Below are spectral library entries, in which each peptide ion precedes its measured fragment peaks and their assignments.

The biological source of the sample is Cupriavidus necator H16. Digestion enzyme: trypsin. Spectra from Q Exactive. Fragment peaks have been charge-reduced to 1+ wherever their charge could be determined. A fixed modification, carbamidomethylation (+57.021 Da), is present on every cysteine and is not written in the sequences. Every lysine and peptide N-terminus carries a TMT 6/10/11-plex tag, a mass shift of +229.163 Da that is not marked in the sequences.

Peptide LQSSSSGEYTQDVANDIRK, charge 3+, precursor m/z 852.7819
101.07 2.2 <imm(Q)>
102.06 1.3 <imm(E)>
136.08 5.1 <imm(Y)>
173.15 1.9
175.12 1.4
186.15 1.0
188.16 1.2
216.10 1.6
217.08 1.0
226.12 1.4
230.17 21.6 <cleaved tag>
288.20 1.3
301.21 1.4
315.26 3.7 <a1>
343.26 6.5 <b1>
345.14 1.2 <internal TQD>
376.28 5.5 <y1>
471.32 5.3 <b2>
473.29 1.0 <y6(2+)>
488.34 1.6
515.35 1.0 <y2-NH3>
558.35 2.4 <b3>
628.44 1.5 <y3-NH3>
645.38 1.1 <b4>
645.46 23.2 <y3>
691.40 2.6
722.36 1.1
732.41 2.0 <b5>
819.44 1.8 <b6>
857.50 1.3 <y5-NH3>
876.46 2.1 <b7>
928.54 1.0 <y6-NH3>
945.57 2.6 <y6>
977.51 1.4 <a8>
1005.51 6.5 <b8>
1044.64 15.6 <y7>
1159.66 3.7 <y8>
1168.57 2.2 <b9>
1269.61 1.3 <b10>
1287.72 1.6 <y9>
1388.77 1.8 <y10>
1512.70 3.8 <b12>
1551.76 1.1
1551.83 2.0 <y11>
1659.91 3.2
1703.87 4.7
1756.96 2.0
1756.97 2.2
1824.93 1.1 <y14>
1842.06 1.5
1870.06 5.0
1911.87 2.3 <b16>
1911.97 1.3 <y15>
1998.99 1.7 <y16>
2024.12 1.0
2086.03 2.9 <y17>
2095.17 1.7
2181.05 1.4 <b18>
2197.06 3.0 <y18-NH3>
2199.08 2.0
2214.09 2.8 <y18>
2327.17 1.2
2383.19 5.3
2400.21 20.3
2512.31 1.6
2539.32 5.8
2556.33 100.0 <prec>
Probability correct: 99%